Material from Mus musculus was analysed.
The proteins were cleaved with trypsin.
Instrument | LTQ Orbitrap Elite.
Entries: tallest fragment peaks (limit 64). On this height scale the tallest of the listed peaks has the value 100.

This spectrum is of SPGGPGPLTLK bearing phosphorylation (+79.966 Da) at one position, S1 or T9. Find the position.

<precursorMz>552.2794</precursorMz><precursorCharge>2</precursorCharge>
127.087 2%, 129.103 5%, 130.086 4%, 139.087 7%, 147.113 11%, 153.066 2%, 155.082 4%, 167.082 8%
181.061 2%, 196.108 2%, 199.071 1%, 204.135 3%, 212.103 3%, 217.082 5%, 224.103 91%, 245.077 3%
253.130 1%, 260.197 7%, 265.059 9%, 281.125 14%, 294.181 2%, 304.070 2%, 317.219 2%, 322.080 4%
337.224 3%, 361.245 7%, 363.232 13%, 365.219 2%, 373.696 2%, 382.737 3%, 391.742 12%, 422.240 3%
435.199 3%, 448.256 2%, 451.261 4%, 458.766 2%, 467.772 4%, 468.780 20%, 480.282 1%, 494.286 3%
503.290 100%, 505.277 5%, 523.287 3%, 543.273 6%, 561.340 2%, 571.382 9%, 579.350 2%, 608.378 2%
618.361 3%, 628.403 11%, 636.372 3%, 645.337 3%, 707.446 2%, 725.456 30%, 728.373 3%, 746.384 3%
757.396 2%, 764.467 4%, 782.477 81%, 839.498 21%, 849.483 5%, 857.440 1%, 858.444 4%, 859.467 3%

Checked against y7 at 725.456, y8 at 782.477 and y9 at 839.498: S1 fits, no fit for T9. The site turns out to be S1: S[+79.9663]PGGPGPLTLK.

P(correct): 0.99
Peak labels:
y1	147.11
y2	260.20
y3	361.25
y5	571.38
y6	628.40
y7	725.46
y7++	363.23
y8	782.48
y8++	391.74
y9	839.50
y10++	468.78
b2	265.06
b3	322.08
y1-H2O	129.10
y1-NH3	130.09
y7-H2O	707.45
y8-H2O	764.47
y8-H2O++	382.74
b2-H3PO4	167.08
b3-H3PO4	224.10
b3-H2O	304.07
b4-H3PO4	281.13
b6-H3PO4	435.20
b8-H3PO4	645.34
b9-H3PO4	746.38
b10-H3PO4	859.47
p-H3PO4++	503.29
p-H2O++	543.27
internal PG-CO	127.09
internal PG	155.08
internal PGG	212.10
internal PGPL	365.22
internal PGPLTL	579.35